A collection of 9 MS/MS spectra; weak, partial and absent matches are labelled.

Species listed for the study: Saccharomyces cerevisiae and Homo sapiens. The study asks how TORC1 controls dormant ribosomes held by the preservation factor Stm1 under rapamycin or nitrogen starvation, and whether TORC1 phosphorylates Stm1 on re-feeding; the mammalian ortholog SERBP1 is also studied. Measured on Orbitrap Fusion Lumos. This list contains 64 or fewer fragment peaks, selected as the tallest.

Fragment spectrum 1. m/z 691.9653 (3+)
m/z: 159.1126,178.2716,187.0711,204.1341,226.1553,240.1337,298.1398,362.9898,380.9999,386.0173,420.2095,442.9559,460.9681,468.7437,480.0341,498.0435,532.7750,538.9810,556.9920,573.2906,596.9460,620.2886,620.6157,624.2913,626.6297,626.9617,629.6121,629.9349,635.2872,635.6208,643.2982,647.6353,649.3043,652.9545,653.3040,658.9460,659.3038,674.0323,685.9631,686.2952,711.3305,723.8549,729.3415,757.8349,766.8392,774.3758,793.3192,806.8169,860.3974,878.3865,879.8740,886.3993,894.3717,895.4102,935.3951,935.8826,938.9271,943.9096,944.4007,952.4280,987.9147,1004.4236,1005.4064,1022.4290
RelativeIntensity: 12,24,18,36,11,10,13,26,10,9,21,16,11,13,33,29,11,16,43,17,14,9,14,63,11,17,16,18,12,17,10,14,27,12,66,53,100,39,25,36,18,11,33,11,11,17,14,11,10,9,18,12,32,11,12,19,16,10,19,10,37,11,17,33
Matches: {"VSEKESS[+79.9663]PKQTEEDSEGK": 0.85, "VSEKES[+79.9663]SPKQTEEDSEGK": 0.15}
The doubt is over which residue is modified.
Mods: phosphorylation on S7
Molecular formula: C80H133N22O40P
Monoisotopic mass: 2072.8787 Da
Explained intensity: 54%
Cleavages seen: 10 of 17
Observed mass: 2072.874 Da
Residues whose order the peaks leave open: K4-E5, S6-S7, P8-K9, E12-D14, S15-E16, G17-K18
Peak assignments, taking the likeliest candidate:
a2: 159.1126
int(EG): 187.0711
y2: 204.1341
int(PK): 226.1553
b3-H2O: 298.1398
y4: 420.2095
b5: 573.2906
y11(2+): 624.2913
y16(3+): 629.9349
b6-NH3: 643.2982
y17(3+): 658.9460
precursor-H3PO4(3+): 659.3038
precursor-H2O(3+): 685.9631
precursor-NH3(3+): 686.2952
b7-H3PO4: 729.3415
y14-H3PO4(2+): 766.8392
y7: 793.3192
y14-H2O(2+): 806.8169
y15(2+): 879.8740
y8: 894.3717
y16-H3PO4(2+): 895.4102
y16-H2O(2+): 935.3951
b16(2+): 935.8826
y17-H3PO4(2+): 938.9271
y16(2+): 944.4007
y17(2+): 987.9147
y9-H2O: 1004.4236
y9-NH3: 1005.4064
y9: 1022.4290

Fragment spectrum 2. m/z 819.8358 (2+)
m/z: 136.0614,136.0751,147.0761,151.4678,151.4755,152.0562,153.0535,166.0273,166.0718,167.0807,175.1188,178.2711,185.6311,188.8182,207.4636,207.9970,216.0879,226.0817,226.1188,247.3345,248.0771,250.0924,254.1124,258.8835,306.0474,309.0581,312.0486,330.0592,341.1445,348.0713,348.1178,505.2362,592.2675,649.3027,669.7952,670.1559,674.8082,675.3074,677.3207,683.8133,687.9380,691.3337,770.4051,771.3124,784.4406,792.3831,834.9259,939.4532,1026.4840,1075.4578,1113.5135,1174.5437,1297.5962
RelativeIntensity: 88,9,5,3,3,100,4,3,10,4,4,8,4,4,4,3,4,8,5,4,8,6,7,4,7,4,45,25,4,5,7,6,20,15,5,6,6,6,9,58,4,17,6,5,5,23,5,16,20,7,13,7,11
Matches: {"SSS[+79.9663]PSSSFTVSSNER": 0.90, "S[+79.9663]SSPSSSFTVSSNER": 0.05}
The doubt is over which residue is modified.
Mods: phosphorylation on S3
Molecular formula: C62H100N19O31P
Monoisotopic mass: 1637.6570 Da
Explained intensity: 32%
Cleavages seen: 9 of 14
Observed mass: 1637.657 Da
Residues whose order the peaks leave open: S1-S3, P4-S5, S12-E14
Peak assignments, taking the likeliest candidate:
a2: 147.0761
y1: 175.1188
b4-H3PO4: 341.1445
y4: 505.2362
y5: 592.2675
y12(2+): 649.3027
y13-H3PO4(2+): 683.8133
y6: 691.3337
y7: 792.3831
y8: 939.4532
y9: 1026.4840
y10: 1113.5135
y12: 1297.5962

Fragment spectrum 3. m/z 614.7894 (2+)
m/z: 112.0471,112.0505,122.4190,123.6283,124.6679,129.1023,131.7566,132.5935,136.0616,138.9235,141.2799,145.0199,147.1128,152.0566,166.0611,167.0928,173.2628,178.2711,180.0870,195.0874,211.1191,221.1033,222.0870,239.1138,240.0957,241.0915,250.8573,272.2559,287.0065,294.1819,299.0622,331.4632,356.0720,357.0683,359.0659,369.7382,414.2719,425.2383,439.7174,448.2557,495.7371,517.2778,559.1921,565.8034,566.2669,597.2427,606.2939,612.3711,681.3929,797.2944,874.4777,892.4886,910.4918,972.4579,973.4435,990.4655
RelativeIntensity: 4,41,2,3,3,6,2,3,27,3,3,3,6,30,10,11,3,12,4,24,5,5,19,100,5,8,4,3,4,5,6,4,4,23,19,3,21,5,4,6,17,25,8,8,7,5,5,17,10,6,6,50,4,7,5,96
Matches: {"THPNS[+79.9663]PTPGIK": 0.98}
Mods: phosphorylation on S5
Molecular formula: C50H82N15O19P
Monoisotopic mass: 1227.5649 Da
Explained intensity: 49%
Cleavages seen: 4 of 10
Observed mass: 1227.564 Da
Residues whose order the peaks leave open: T1-H2, P3-S5, P6-T7, P8-I10
Peak assignments:
y1-H2O: 129.1023
y1: 147.1128
a2: 211.1191
b2-H2O: 221.1033
b2: 239.1138
y4: 414.2719
y9(2+): 495.7371
precursor-H3PO4(2+): 565.8034
y6: 612.3711
y7-H3PO4: 681.3929
b7-H2O: 797.2944
y9-H3PO4: 892.4886
y9-H2O: 972.4579
y9-NH3: 973.4435
y9: 990.4655

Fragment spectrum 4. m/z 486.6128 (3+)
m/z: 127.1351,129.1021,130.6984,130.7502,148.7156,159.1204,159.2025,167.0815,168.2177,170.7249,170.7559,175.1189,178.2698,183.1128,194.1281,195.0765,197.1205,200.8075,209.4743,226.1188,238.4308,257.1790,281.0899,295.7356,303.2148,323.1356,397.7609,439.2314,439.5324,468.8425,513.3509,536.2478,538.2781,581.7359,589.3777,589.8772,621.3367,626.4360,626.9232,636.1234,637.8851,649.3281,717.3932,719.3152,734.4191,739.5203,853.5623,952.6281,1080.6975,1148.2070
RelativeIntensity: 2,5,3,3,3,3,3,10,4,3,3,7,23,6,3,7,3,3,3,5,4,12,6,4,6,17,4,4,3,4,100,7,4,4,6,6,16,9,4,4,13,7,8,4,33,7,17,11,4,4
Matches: {"LS[+79.9663]PQVNLLPIKR": 0.99}
Mods: phosphorylation on S2
Molecular formula: C63H113N18O19P
Monoisotopic mass: 1456.8167 Da
Explained intensity: 60%
Cleavages seen: 9 of 11
Observed mass: 1456.817 Da
Residues whose order the peaks leave open: L1-S2, P9-I10
Peak assignments:
y1: 175.1189
b2-H3PO4: 183.1128
int(PQ): 226.1188
y4(2+): 257.1790
b2: 281.0899
y2: 303.2148
int(PQVN): 439.2314
y4: 513.3509
y10(2+): 589.3777
y10(2+) M+1: 589.8772
b6-H3PO4: 621.3367
y5: 626.4360
b6: 719.3152
b7-H3PO4: 734.4191
y6: 739.5203
y7: 853.5623
y8: 952.6281
y9: 1080.6975

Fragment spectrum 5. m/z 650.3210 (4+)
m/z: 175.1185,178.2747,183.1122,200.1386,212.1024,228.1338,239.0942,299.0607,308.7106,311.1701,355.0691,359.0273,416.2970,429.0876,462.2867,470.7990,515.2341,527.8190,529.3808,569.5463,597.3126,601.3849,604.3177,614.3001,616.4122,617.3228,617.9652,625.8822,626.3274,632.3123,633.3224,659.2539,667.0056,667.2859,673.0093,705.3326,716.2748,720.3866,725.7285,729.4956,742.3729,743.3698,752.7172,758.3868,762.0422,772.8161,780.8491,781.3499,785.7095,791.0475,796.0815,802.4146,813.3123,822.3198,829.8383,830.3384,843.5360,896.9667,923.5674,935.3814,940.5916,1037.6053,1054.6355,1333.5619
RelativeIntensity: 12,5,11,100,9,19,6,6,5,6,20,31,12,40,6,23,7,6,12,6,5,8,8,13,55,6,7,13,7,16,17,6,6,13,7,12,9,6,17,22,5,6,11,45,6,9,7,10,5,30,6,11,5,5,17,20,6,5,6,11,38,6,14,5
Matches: no confident match
Observed mass: 2597.255 Da

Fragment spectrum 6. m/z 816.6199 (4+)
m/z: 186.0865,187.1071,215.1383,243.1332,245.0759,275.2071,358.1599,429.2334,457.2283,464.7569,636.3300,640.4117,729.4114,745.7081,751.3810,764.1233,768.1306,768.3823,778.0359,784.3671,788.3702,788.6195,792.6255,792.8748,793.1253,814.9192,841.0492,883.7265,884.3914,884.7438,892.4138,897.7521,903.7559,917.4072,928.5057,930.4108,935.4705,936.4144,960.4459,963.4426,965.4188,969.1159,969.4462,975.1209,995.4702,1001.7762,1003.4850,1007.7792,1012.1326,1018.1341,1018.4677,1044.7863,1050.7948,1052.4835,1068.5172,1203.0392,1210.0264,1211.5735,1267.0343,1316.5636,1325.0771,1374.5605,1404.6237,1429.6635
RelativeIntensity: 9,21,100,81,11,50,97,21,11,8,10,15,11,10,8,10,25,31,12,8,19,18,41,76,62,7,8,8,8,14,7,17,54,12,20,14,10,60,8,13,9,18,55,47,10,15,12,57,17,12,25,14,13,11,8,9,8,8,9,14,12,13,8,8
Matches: {"IEDVGTEDATEHATS[+79.9663]LNEQREEPEIDKK": 0.70, "IEDVGTEDATEHAT[+79.9663]SLNEQREEPEIDKK": 0.25}
The doubt is over which residue is modified.
Observed mass: 3262.450 Da
Peak assignments, taking the likeliest candidate:
y3-NH3(2+): 187.1071
a2: 215.1383
b2: 243.1332
int(ED): 245.0759
y2: 275.2071
b3: 358.1599
a4: 429.2334
b4: 457.2283
y10(2+): 636.3300
y6: 729.4114
y22(3+): 883.7265
y23(3+): 917.4072
b9: 930.4108
y24(3+): 936.4144
y25(3+): 969.4462
y26(3+): 1007.7792
y27(3+): 1050.7948
y17(2+): 1052.4835
y20(2+): 1203.0392
y21-H3PO4(2+): 1211.5735
b23(2+): 1316.5636
y22(2+): 1325.0771

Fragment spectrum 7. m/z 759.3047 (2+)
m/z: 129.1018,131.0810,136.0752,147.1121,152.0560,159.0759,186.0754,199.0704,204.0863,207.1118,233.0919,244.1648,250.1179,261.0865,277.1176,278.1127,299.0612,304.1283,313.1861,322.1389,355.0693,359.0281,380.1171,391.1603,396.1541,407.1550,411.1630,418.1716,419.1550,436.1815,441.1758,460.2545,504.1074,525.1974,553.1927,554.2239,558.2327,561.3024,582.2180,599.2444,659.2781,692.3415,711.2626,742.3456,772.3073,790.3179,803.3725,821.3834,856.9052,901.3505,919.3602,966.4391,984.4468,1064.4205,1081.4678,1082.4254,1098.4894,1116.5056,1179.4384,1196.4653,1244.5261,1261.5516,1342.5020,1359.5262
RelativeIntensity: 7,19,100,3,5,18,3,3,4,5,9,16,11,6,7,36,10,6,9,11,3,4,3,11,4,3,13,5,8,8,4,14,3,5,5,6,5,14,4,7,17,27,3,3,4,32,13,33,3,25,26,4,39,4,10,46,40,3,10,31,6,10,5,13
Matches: {"SAYNYEMTFS[+79.9663]PK": 0.99}
Mods: phosphorylation on S10
Molecular formula: C65H93N14O24PS
Monoisotopic mass: 1516.5945 Da
Explained intensity: 85%
Cleavages seen: 10 of 11
Observed mass: 1516.595 Da
Residues whose order the peaks leave open: S1-A2
Peak assignments:
y1-H2O: 129.1018
a2: 131.0810
imm. Y: 136.0752
y1: 147.1121
b2: 159.0759
int(MT): 233.0919
y2: 244.1648
int(YN-CO): 250.1179
int(EM): 261.0865
int(YN): 278.1127
b3-H2O: 304.1283
y3-H3PO4: 313.1861
b3: 322.1389
int(NYE): 407.1550
y3: 411.1630
b4-H2O: 418.1716
b4-NH3: 419.1550
b4: 436.1815
int(YNY): 441.1758
y4-H3PO4: 460.2545
int(YEMT): 525.1974
y4: 558.2327
y5-H3PO4: 561.3024
b5-NH3: 582.2180
b5: 599.2444
y5: 659.2781
y6-H3PO4: 692.3415
b6-NH3: 711.2626
y6-H2O: 772.3073
y6: 790.3179
y7-H3PO4: 821.3834
y7-H2O: 901.3505
y7: 919.3602
y8-H3PO4: 984.4468
y8-H2O: 1064.4205
y8: 1082.4254
y9-H3PO4: 1098.4894
y9-NH3: 1179.4384
y9: 1196.4653
y10-H3PO4: 1261.5516
y10-NH3: 1342.5020
y10: 1359.5262

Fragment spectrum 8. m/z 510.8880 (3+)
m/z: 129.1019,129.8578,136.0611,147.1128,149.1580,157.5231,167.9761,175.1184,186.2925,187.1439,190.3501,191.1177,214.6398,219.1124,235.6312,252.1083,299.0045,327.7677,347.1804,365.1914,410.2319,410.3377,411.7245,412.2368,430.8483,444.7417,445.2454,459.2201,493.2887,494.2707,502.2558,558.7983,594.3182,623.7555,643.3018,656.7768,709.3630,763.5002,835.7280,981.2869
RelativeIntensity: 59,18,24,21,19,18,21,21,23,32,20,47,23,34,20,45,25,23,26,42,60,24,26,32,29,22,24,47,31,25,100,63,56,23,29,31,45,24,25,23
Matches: unidentified
Observed mass: 1529.642 Da

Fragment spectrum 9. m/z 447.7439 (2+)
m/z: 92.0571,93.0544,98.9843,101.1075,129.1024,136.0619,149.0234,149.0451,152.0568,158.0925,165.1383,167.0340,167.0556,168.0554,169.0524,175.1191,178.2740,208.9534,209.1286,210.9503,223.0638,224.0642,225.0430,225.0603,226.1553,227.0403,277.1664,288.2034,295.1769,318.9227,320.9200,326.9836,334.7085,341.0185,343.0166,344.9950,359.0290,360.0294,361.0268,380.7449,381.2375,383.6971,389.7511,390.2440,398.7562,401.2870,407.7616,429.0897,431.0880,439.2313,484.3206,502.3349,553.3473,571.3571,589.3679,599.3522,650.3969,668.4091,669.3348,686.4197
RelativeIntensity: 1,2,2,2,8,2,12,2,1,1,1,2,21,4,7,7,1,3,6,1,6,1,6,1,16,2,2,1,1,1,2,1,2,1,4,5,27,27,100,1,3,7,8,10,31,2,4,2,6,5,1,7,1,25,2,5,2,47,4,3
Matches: {"KPS[+79.9663]TLLR": 0.98}
Mods: phosphorylation on S3
Molecular formula: C36H68N11O13P
Monoisotopic mass: 893.4736 Da
Explained intensity: 35%
Cleavages seen: 6 of 6
Observed mass: 893.473 Da
Residues whose order the peaks leave open: none
Peak assignments:
a1: 101.1075
y1-NH3: 158.0925
y1: 175.1191
b2-NH3: 209.1286
b2: 226.1553
y2: 288.2034
b3-H3PO4: 295.1769
y6-H3PO4(2+): 334.7085
y6(2+): 383.6971
precursor-H3PO4(2+): 398.7562
y3: 401.2870
precursor-NH3(2+): 439.2313
y4-H2O: 484.3206
y4: 502.3349
y5-H3PO4: 571.3571
y6-H3PO4: 668.4091
y5: 669.3348